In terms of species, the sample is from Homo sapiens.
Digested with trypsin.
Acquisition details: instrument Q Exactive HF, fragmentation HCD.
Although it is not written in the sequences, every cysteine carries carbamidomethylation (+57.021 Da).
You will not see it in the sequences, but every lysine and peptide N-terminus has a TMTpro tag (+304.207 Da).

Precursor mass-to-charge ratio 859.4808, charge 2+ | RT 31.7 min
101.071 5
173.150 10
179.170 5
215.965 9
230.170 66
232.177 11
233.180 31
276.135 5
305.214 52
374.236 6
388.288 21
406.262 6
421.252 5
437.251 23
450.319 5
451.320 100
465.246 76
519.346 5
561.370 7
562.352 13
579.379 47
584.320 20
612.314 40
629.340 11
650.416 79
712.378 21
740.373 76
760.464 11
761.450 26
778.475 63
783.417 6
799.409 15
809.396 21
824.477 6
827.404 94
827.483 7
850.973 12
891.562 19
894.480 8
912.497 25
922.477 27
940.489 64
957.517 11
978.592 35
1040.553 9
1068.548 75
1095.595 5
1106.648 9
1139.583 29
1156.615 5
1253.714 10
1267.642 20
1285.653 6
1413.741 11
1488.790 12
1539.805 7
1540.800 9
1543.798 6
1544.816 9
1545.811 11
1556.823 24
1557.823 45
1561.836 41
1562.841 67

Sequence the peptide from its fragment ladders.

The precursor ion (m/z 859.4808, charge 2+) has a neutral mass of 1716.947 Da.

Stepping through the y ions from the C-terminus, beginning from water plus a proton (19.018):
y1 451.320: +432.302 = K(+304.21)
y2 579.379: +128.059 = Q
y3 650.416: +71.037 = A
y4 778.475: +128.059 = Q
y5 891.562: +113.087 = L/I
y6 978.592: +87.030 = S
y7 1106.648: +128.056 = Q
y8 1253.714: +147.066 = F
Between the last y ion and the whole peptide (MH+): 464.24 = C(+57.02) with the terminal +304.21

Take a proton (1.007) as the start and read the b series from the N-terminus:
b1 465.246: +464.239 = C(+57.02) with the terminal +304.21
b2 612.314: +147.068 = F
b3 740.373: +128.059 = Q
b4 827.404: +87.031 = S
b5 940.489: +113.085 = L/I
b6 1068.548: +128.059 = Q
b7 1139.583: +71.035 = A
b8 1267.642: +128.059 = Q
Whole peptide (MH+, less water) minus the last b ion: 432.30 = K(+304.21)

The sequence assigned to this spectrum is CFQSIQAQK, and its computed mass is 1716.948 Da. Caveat: nothing in these steps tells L from I.

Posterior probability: 0.99
Labelled peaks: 101.071 imm(Q), 276.135 int. FQ, 305.214 intact tag, 437.251 a(1)+, 451.320 y(1)+, 465.246 b(1)+, 561.370 y(2)-H2O+, 562.352 y(2)-NH3+, 579.379 y(2)+, 584.320 a(2)+, 612.314 b(2)+, 650.416 y(3)+, 712.378 a(3)+, 740.373 b(3)+, 760.464 y(4)-H2O+, 761.450 y(4)-NH3+, 778.475 y(4)+, 799.409 a(4)+, 809.396 b(4)-H2O+, 827.404 b(4)+, 850.973 parent-NH3++, 891.562 y(5)+, 912.497 a(5)+, 922.477 b(5)-H2O+, 940.489 b(5)+, 978.592 y(6)+, 1040.553 a(6)+, 1068.548 b(6)+, 1106.648 y(7)+, 1139.583 b(7)+, 1253.714 y(8)+, 1267.642 b(8)+